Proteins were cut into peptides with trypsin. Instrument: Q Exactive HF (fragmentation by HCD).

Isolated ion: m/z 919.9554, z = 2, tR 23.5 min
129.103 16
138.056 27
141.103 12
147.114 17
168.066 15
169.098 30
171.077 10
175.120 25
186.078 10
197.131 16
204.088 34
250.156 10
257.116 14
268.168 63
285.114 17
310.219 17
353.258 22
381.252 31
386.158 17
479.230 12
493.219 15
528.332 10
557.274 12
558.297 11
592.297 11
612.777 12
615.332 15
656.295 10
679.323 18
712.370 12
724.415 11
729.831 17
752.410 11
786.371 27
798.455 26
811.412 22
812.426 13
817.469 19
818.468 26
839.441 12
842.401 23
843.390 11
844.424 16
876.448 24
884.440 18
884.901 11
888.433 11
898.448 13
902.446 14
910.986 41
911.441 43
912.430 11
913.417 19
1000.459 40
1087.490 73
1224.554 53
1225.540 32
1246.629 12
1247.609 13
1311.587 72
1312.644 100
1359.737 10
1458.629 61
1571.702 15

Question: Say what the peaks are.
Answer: 175.120 y1, 493.219 y4, 592.297 y5, 679.323 y6, 842.401 y7, 913.417 y8, 1000.459 y9, 1087.490 y10, 1224.554 y11, 612.777 y11 2+, 1311.587 y12, 656.295 y12 2+, 1458.629 y13, 729.831 y13 2+, 786.371 y14 2+, 884.440 y16 2+, 169.098 b2, 268.168 b3, 381.252 b4, 528.332 b5, 752.410 b7, 839.441 b8, 1247.609 b12, 250.156 b3-H2O, 141.103 a2, 353.258 a4, 724.415 a7, 911.441 parent-NH3 2+, 197.131 internal PV

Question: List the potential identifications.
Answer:
1) APVIFSHSSAYSVC[Carbamidomethyl]ASR [0.99]

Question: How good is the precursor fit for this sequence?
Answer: The theoretical value, m/z 919.9463, yields a relative error of +9.9 ppm.